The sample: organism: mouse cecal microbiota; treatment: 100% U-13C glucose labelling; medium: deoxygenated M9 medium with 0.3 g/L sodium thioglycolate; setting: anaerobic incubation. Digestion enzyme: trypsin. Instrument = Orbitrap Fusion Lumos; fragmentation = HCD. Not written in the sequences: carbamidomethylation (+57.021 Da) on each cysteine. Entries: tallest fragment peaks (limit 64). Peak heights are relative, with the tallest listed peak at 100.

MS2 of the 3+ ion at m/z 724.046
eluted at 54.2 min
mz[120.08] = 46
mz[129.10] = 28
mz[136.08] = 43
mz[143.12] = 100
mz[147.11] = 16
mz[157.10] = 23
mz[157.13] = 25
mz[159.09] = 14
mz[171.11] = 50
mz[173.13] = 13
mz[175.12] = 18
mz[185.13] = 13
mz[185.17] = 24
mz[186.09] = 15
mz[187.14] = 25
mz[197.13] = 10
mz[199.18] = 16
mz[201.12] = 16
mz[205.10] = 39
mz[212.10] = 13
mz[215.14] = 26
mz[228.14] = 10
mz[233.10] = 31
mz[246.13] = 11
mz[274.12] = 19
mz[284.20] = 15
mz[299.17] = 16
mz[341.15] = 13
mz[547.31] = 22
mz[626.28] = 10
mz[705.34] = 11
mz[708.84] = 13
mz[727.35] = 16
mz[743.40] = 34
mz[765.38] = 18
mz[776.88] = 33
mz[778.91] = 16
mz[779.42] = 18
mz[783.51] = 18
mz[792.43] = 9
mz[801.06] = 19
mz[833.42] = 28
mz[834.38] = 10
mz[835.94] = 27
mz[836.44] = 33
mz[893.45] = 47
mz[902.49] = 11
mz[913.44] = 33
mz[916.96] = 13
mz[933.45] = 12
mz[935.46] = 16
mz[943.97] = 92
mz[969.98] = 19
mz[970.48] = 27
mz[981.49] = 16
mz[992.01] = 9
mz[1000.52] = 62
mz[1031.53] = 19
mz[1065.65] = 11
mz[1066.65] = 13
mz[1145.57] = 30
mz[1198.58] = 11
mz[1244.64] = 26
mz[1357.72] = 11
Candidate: AVITDNAGAIVNEENWGLRK - 99%
Mods: none; Calculated mass: 2169.1178 Da; Matched intensity: 45%; Bond coverage: 12 of 19; Order not fixed by the main ion series: A1-V2, G8-A9, E14-R19
Fragment assignments: 147.11 (y1), 902.49 (y7), 1031.53 (y8), 1145.57 (y9), 1244.64 (y10), 1357.72 (y11), 743.40 (y13 2+), 778.91 (y14 2+), 835.94 (y15 2+), 893.45 (y16 2+), 943.97 (y17 2+), 1000.52 (y18 2+), 171.11 (b2), 284.20 (b3), 129.10 (y1-H2O), 935.46 (y17-NH3 2+), 992.01 (y18-NH3 2+), 143.12 (a2), 159.09 (W immonium), 779.42 (y14 2+ M+1), 836.44 (y15 2+ M+1)